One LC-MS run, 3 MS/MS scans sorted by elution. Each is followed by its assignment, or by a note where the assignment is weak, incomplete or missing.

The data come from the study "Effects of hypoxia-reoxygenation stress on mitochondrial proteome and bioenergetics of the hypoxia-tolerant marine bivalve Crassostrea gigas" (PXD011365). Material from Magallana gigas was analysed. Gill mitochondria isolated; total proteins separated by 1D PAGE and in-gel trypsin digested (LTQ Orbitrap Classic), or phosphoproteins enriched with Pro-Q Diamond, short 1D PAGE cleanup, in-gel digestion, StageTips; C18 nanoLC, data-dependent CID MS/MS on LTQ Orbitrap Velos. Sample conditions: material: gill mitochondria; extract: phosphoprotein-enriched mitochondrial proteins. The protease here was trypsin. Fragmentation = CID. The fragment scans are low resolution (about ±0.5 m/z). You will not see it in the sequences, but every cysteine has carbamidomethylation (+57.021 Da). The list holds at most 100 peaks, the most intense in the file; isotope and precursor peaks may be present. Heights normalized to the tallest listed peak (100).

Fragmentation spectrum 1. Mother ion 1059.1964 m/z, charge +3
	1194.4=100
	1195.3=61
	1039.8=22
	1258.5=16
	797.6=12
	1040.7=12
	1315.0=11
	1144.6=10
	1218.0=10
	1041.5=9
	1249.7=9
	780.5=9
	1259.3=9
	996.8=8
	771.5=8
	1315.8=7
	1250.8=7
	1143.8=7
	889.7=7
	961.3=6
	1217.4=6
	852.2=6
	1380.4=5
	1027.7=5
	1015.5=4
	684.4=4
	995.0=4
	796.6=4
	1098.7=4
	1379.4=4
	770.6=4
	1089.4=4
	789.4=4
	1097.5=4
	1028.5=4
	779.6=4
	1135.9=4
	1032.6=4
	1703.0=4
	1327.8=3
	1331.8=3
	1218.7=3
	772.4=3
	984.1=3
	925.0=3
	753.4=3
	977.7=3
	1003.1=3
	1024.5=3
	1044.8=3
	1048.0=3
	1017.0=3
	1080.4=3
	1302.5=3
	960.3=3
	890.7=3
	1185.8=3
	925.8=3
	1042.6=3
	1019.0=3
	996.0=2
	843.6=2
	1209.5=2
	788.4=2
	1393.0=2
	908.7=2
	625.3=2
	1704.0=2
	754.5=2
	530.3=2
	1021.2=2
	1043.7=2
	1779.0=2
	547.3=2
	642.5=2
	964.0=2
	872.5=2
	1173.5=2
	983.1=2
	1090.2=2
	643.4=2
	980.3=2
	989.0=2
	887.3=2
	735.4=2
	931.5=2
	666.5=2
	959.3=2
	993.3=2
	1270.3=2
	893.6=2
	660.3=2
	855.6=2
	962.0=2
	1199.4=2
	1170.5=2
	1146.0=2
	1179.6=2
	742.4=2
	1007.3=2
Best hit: TDNSELQPLVSAAAPAAAAVVTQ(+0.98)DDHGSPTIK
Estimated probability: 35%
Could also be: TDNSELQ(+0.98)PLVSAAAPAAAAVVTQDDHGSPTIK - 20%; other - 45%
Marked peaks for the first candidate:
mz,ion
1194.4,y25²⁺
1258.5,y26²⁺
1315.0,y27²⁺
547.3,b5
660.3,b6
788.4,b7
1097.5,b10
1039.8,b22²⁺
1249.7,y26-H2O²⁺

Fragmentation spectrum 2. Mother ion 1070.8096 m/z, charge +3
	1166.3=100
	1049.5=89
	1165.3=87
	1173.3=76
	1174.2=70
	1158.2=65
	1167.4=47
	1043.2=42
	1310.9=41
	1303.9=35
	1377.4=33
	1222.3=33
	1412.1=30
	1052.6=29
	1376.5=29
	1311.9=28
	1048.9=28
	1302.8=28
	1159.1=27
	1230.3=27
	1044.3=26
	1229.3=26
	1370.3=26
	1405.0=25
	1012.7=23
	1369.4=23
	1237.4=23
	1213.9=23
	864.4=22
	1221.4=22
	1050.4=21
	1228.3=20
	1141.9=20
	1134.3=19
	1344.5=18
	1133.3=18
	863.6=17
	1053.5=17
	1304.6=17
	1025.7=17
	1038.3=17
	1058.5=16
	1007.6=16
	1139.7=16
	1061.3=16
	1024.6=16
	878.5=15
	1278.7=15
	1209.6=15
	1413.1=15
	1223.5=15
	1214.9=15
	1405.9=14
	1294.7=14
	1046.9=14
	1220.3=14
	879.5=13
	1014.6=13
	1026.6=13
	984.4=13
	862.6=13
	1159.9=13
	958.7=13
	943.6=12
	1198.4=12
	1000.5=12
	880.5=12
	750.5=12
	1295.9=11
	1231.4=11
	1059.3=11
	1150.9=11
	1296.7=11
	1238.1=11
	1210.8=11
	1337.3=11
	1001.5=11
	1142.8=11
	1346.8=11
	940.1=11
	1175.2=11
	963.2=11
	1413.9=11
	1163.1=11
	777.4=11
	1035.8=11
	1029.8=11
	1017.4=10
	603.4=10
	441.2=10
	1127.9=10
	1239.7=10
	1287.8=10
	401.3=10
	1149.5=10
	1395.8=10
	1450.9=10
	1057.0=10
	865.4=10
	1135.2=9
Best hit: CPEAMFQPSFLGM(+15.99)ESSGIHETTYNSIMK selected as M+2
Estimated probability: 15%
Could also be: CPEAMFQPSFLGMESSGIHETTYNSIM(+15.99)K selected as M+2 - 10%; CPEAMFQPSFLGMESSGLHETTYNSIM(+15.99)K selected as M+2 - 10%; CPEAM(+15.99)FQPSFLGMESSGIHETTYNSIMK selected as M+2 - 5%; other - 60%
Marked peaks for the first candidate:
mz,ion
1007.6,y18²⁺
1173.3,y21²⁺
1237.4,y22²⁺
1310.9,y23²⁺
864.4,b7
865.4,b7 M+1

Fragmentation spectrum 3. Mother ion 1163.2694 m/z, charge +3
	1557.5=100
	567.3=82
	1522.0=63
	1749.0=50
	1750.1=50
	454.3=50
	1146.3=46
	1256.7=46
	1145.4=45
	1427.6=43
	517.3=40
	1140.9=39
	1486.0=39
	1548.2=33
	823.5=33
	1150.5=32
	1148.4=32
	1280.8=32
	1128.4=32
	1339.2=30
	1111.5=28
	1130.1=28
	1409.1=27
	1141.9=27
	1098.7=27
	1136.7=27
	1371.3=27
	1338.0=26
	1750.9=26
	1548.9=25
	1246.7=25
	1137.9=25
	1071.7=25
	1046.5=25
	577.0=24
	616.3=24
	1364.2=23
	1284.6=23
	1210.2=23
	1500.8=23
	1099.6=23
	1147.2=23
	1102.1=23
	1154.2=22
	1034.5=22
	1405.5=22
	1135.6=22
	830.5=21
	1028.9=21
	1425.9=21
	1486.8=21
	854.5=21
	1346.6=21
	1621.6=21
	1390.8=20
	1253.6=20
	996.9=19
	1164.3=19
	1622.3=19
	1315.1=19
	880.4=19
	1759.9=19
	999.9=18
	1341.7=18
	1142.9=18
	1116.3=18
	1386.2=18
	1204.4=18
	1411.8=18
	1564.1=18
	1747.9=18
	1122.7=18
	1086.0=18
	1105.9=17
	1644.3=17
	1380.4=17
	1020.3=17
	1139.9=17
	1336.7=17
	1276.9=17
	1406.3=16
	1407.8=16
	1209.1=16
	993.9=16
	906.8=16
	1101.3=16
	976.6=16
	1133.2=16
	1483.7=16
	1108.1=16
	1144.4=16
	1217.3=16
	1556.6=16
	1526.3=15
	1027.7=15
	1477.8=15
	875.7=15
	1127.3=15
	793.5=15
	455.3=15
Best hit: GM(+15.99)IWNTDLVETLELQNLMINALQTIVAAEAR selected as M+1
Estimated probability: 70%
Could also be: GM(+15.99)IWNTDLVETLELQN(+0.98)LMINALQTIVAAEAR - 15%; other - 15%
Marked peaks for the first candidate:
mz,ion
517.3,y5
616.3,y6
830.5,y8
1071.7,y10
1256.7,y12
1500.8,y14
1046.5,b9
1759.9,b15
880.4,b15²⁺
993.9,b17²⁺
1116.3,b19²⁺
1486.0,b26²⁺
1621.6,b29²⁺